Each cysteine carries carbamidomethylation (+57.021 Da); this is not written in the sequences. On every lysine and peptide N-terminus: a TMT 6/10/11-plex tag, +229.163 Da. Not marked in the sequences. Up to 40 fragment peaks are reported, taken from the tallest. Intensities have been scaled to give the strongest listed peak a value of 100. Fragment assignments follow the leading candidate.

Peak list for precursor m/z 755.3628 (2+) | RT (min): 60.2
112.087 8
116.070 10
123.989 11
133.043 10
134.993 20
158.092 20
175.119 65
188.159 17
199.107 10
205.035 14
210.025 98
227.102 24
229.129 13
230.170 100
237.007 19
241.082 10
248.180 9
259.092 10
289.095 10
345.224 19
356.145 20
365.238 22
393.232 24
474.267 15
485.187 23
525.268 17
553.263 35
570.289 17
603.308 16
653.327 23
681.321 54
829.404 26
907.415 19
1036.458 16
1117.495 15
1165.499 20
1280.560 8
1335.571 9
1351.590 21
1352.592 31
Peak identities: {"y1": 175.119, "y3": 345.224, "y4": 474.267, "y5": 603.308, "y7": 829.404, "y9": 1117.495, "b1": 393.232, "b2": 553.263, "b3": 681.321, "b5": 907.415, "b6": 1036.458, "b7": 1165.499, "y1-NH3": 158.092, "y2-NH3": 229.129, "a1": 365.238, "a2": 525.268, "a3": 653.327, "int(PE-CO)": 199.107, "int(PE)": 227.102, "int(EE-H2O)": 241.082, "int(EE)": 259.092, "int(CQ)": 289.095, "int(PEE)": 356.145, "int(PEEE)": 485.187, "immonium R-NH3": 112.087, "immonium C(cam)": 133.043, "tag ion": 230.170}
Top candidate: YCQPEEEVAR
Confidence: firm, 99%
Modified residues: only the fixed ones | Theoretical neutral mass: 1508.7132 Da | Mass error: -1.4 ppm | Matched intensity: 69% | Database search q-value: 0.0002 | From protein: DnaJ homolog subfamily C member 14 (DNAJC14, Q6Y2X3) | Residues: 421-430 | Taxon: Homo sapiens | Measured neutral mass: 1508.711 Da | Residues whose order the peaks leave open: P4-E5, V8-A9

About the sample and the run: In terms of species, the sample is from Homo sapiens. Experimental condition: strain: KKU-213; material: biliary tract cancer cells; extract: whole proteome. Protein digestion was performed with trypsin. Measured on Q Exactive.